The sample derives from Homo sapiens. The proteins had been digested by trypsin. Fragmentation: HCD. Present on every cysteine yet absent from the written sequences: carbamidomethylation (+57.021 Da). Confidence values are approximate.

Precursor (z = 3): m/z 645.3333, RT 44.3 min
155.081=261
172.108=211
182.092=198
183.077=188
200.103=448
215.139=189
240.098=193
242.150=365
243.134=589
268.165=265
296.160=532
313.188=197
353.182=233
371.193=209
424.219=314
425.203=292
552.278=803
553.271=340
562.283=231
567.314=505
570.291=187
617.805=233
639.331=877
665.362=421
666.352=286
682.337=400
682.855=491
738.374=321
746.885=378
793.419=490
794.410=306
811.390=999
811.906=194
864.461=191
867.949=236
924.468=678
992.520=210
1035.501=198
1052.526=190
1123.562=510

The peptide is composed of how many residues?
16 residues.

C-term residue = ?
Lysine, K.

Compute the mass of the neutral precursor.
The expression (m/z − 1.00728) × 3 evaluates to 1932.978 Da.

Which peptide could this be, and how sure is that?
QALQ[+0.9840]QLQAQLEDYKEK (very strong, 98%)

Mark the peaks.
172.108: a2 | 182.092: b2-H2O | 183.077: b2-NH3 | 200.103: b2 | 215.139: int(LQ[+0.9840]-CO) | 242.150: int(QL) | 243.134: int(LQ[+0.9840]) | 296.160: b3-NH3 | 313.188: b3 | 371.193: int(LQ[+0.9840]Q) | 424.219: b4-H2O | 425.203: b4-NH3 | 552.278: b5-H2O | 562.283: y9^2+ | 567.314: y4 | 570.291: b5 | 617.805: y10-NH3^2+ | 639.331: parent-H2O^3+ | 665.362: b6-H2O | 666.352: b6-NH3 | 682.337: y5 | 682.855: y11^2+ | 738.374: y12-NH3^2+ | 746.885: y12^2+ | 793.419: b7-H2O | 794.410: b7-NH3 | 811.390: y6 | 864.461: b8-H2O | 867.949: y14^2+ | 924.468: y7 | 992.520: b9-H2O | 1035.501: y8-NH3 | 1052.526: y8 | 1123.562: y9